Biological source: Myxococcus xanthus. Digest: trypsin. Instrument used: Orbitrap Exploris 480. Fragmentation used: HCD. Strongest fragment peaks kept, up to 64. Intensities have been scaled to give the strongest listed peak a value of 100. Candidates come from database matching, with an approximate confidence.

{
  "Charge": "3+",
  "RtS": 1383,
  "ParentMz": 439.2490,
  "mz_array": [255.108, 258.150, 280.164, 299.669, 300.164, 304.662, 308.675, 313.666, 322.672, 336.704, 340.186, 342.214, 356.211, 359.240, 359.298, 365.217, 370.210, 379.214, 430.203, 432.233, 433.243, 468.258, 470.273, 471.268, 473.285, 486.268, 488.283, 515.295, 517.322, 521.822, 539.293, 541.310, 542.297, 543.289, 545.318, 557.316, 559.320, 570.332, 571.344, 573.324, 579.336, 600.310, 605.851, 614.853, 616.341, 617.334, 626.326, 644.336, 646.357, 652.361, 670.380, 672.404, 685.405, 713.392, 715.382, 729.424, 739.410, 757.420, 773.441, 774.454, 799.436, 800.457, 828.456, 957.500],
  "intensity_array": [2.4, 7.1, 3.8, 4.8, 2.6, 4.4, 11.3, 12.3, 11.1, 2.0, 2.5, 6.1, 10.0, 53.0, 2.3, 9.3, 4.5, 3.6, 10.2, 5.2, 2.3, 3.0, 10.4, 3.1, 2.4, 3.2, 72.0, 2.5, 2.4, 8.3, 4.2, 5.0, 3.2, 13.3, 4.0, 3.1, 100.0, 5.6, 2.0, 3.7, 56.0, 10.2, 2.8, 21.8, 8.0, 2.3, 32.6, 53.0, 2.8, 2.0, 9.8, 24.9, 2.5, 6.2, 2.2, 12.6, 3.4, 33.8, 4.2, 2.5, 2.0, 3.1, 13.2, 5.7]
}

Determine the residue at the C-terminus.
Arginine, written R.

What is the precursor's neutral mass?
The value is 1314.725 Da, the product of (m/z − 1.00728) and 3.

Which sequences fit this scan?
SADRLTLAELAR
ID confidence: 0.99

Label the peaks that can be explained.
* 359.240 = y3+
* 488.283 = y4+
* 559.320 = y5+
* 280.164 = y5++
* 672.404 = y6+
* 336.704 = y6++
* 521.822 = y9++
* 579.336 = y10++
* 614.853 = y11++
* 430.203 = b4+
* 543.289 = b5+
* 644.336 = b6+
* 322.672 = b6++
* 757.420 = b7+
* 379.214 = b7++
* 828.456 = b8+
* 957.500 = b9+
* 342.214 = y3-NH3+
* 470.273 = y4-H2O+
* 541.310 = y5-H2O+
* 542.297 = y5-NH3+
* 570.332 = y10-H2O++
* 605.851 = y11-H2O++
* 626.326 = b6-H2O+
* 313.666 = b6-H2O++
* 739.410 = b7-H2O+
* 370.210 = b7-H2O++
* 515.295 = a5+
* 616.341 = a6+
* 729.424 = a7+
* 800.457 = a8+
* 433.243 = p-H2O+++
* 486.268 = internal DRLT

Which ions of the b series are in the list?
b4, b5, b6, b7, b8 and b9.

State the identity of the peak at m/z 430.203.
Peak m/z 430.203 -> b4+: the first 4 residues (SADR), charge 1+.

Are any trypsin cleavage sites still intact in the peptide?
The peptide has 1, after R4.